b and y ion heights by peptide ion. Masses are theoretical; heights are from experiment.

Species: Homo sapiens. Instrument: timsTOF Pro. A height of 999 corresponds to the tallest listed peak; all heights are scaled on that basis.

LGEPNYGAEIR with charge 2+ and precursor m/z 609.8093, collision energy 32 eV
1105.527 = 226 (y10); 1048.506 = 240 (y9); 919.463 = 756 (y8); 822.410 = 999 (y7); 708.367 = 564 (y6); 545.304 = 855 (y5); 488.283 = 147 (y4); 417.246 = 407 (y3);
288.203 = 469 (y2)

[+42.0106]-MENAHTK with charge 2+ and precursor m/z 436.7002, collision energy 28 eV
699.342 = 999 (y6); 570.299 = 554 (y5); 488.181 = 218 (b4); 456.257 = 290 (y4); 417.144 = 379 (b3); 385.219 = 218 (y3)

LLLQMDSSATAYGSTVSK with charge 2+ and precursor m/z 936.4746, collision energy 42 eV
1532.690 = 226 (y15); 1404.631 = 465 (y14); 1294.635 = 527 (b12); 1273.591 = 390 (y13); 1158.564 = 698 (y12); 1071.532 = 500 (y11); 1060.534 = 800 (b10); 984.500 = 363 (y10);
959.487 = 472 (b9); 913.463 = 438 (y9); 812.415 = 459 (y8); 801.417 = 397 (b7); 741.378 = 479 (y7); 714.385 = 363 (b6); 599.359 = 999 (b5); 578.314 = 479 (y6);
468.318 = 753 (b4); 340.259 = 780 (b3)

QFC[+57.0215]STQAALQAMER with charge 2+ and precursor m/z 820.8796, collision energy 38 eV
1365.625 = 380 (y12); 1206.557 = 999 (b11); 1205.594 = 219 (y11); 1118.562 = 445 (y10); 1017.515 = 387 (y9); 894.377 = 612 (b8); 889.456 = 612 (y8); 823.340 = 419 (b7);
818.419 = 509 (y7); 752.303 = 554 (b6); 747.382 = 168 (y6); 634.298 = 458 (y5); 624.245 = 870 (b5); 523.197 = 232 (b4); 506.239 = 554 (y4); 436.165 = 683 (b3);
435.202 = 425 (y3); 304.162 = 458 (y2)

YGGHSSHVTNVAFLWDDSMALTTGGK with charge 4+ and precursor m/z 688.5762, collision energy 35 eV
1195.547 = 150 (b22++); 1095.499 = 185 (y11); 980.472 = 478 (y10); 778.413 = 757 (y8); 679.318 = 757 (b13++); 647.372 = 293 (y7); 605.784 = 999 (b12++); 576.335 = 492 (y6);
570.265 = 863 (b11++); 520.731 = 714 (b10++); 463.251 = 328 (y5)

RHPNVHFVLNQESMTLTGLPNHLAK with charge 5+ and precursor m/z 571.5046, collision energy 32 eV
987.527 = 353 (b8); 950.542 = 214 (y9); 888.459 = 662 (b7); 849.494 = 315 (y8); 792.473 = 839 (y7); 741.390 = 695 (b6); 736.381 = 411 (b12++); 679.389 = 705 (y6);
671.860 = 523 (b11++); 607.831 = 395 (b10++); 604.331 = 224 (b5); 582.840 = 748 (y11++); 582.336 = 379 (y5); 550.809 = 507 (b9++); 505.263 = 529 (b4); 494.267 = 999 (b8++);
475.775 = 491 (y9++); 468.293 = 716 (y4); 444.733 = 619 (b7++); 371.199 = 839 (b6++); 294.167 = 427 (b2); 253.135 = 433 (b4++)

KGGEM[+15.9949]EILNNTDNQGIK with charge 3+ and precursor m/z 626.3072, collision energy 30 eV
1003.480 = 661 (y9); 889.437 = 606 (y8); 761.350 = 684 (b7); 648.266 = 661 (b6); 445.222 = 999 (y8++)

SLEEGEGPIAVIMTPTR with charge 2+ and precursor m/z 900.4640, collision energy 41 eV
1470.762 = 646 (y14); 1341.719 = 564 (y13); 1284.698 = 317 (y12); 1195.620 = 317 (b12); 1155.655 = 476 (y11); 1098.634 = 588 (y10); 1082.536 = 264 (b11); 983.468 = 529 (b10);
912.431 = 999 (b9); 888.497 = 846 (y8); 817.460 = 364 (y7); 718.392 = 576 (y6); 702.294 = 135 (b7); 645.273 = 417 (b6); 605.308 = 546 (y5); 516.230 = 229 (b5);
474.267 = 505 (y4); 459.209 = 317 (b4); 373.219 = 411 (y3); 330.166 = 65 (b3); 276.167 = 494 (y2)